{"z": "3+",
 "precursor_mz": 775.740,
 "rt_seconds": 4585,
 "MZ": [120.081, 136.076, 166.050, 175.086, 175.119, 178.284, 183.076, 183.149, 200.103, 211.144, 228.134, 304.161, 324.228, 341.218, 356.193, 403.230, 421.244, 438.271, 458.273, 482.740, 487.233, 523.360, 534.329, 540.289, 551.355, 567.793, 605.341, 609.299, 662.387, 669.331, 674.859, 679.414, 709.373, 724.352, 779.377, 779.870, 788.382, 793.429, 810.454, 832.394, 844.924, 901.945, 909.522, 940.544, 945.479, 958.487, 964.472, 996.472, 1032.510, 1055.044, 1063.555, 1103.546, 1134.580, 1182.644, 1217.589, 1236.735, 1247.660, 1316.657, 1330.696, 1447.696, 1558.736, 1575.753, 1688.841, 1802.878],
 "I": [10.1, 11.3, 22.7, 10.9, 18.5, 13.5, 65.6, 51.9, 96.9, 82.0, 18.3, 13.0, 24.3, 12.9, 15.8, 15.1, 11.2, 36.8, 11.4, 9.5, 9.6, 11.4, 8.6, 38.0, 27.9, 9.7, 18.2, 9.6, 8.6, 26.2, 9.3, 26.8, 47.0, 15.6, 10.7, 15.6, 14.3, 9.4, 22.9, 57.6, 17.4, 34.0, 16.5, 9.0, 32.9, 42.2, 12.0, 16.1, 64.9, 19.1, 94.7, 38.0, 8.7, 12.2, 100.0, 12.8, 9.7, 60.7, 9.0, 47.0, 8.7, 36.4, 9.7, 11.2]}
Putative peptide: AQPLINLQMVNASLYEHVER
Certainty: 0.99
Alternative assignments: n/a
PTMs: none
Formula: C102H165N29O31S
Theoretical neutral mass: 2324.1947 Da
Intensity explained: 82%
Bond coverage: 17 of 19
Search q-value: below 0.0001
Taxon: Homo sapiens
Peak assignments:
175.119,y1
304.161,y2
403.230,y3
540.289,y4
669.331,y5
832.394,y6
945.479,y7
1032.510,y8
1103.546,y9
1217.589,y10
609.299,y10^2
1316.657,y11
1447.696,y12
724.352,y12^2
1575.753,y13
788.382,y13^2
1688.841,y14
844.924,y14^2
1802.878,y15
901.945,y15^2
958.487,y16^2
1063.555,y18^2
709.373,y18^3
200.103,b2
1558.736,y13-NH3
779.377,y13-H2O^2
779.870,y13-NH3^2
1055.044,y18-NH3^2
183.076,b2-NH3
183.149,internal PL-CO
211.144,internal PL
228.134,internal IN
324.228,internal PLI
341.218,internal LIN
356.193,internal NLQ
438.271,internal PLIN
487.233,internal NLQM
551.355,internal PLINL
679.414,internal PLINLQ
136.076,imm(Y)

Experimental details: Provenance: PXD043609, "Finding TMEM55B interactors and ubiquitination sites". Species of origin: Homo sapiens. Conditions of this sample: strain: U2OS; material: cells; genotype: overexpression of TMEM55B-GFP; extract: GFP immunoprecipitation, gel bands. Proteolysis: trypsin. The spectra come from Orbitrap Fusion Lumos, and fragmentation was by HCD.